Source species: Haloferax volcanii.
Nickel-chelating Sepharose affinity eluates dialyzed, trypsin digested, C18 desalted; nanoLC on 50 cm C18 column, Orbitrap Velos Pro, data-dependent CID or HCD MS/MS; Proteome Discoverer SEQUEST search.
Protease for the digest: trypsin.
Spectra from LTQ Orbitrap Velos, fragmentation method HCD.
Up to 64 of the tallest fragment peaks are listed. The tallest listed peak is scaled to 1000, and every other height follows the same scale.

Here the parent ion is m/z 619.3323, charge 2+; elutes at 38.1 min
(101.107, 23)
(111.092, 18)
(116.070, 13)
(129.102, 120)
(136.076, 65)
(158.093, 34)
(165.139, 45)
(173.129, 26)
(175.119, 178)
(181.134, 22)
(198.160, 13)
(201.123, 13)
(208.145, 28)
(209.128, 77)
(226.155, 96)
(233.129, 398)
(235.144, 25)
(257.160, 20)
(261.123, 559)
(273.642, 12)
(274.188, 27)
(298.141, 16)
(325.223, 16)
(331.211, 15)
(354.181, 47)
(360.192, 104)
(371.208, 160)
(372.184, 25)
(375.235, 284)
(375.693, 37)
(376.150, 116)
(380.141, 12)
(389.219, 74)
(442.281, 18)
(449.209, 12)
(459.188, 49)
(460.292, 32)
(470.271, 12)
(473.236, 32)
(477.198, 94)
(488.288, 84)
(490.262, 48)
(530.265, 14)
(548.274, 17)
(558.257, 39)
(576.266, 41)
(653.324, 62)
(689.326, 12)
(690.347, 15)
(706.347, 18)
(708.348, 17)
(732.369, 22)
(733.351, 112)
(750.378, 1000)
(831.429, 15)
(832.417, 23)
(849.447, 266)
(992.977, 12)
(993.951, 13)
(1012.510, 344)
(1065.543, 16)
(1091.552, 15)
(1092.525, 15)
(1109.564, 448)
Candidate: KPYVPYDTVR
Match confidence: firm, 99%
PTMs: none
Chemical formula: C58H88N14O16
Precursor error: -0.2 ppm
Matched intensity: 88%
Bond coverage: 9 of 9
Measured neutral mass: 1236.650 Da
Matched peaks: 101.107 = a1 | 136.076 = imm. Y | 158.093 = y1-NH3 | 173.129 = internal TV-CO | 175.119 = y1 | 198.160 = a2 | 201.123 = internal TV | 208.145 = b2-H2O | 209.128 = b2-NH3 | 226.155 = b2 | 233.129 = internal PY-CO | 257.160 = y2-NH3 | 261.123 = internal PY | 274.188 = y2 | 360.192 = internal PYV | 371.208 = b3-H2O | 375.235 = y3 | 375.693 = y6++ | 376.150 = internal PYD | 389.219 = b3 | 460.292 = a4 | 473.236 = y4-NH3 | 477.198 = internal PYDT | 488.288 = b4 | 490.262 = y4 | 576.266 = internal PYDTV | 653.324 = y5 | 732.369 = y6-H2O | 733.351 = y6-NH3 | 750.378 = y6 | 831.429 = y7-H2O | 832.417 = y7-NH3 | 849.447 = y7 | 1012.510 = y8 | 1091.552 = y9-H2O | 1109.564 = y9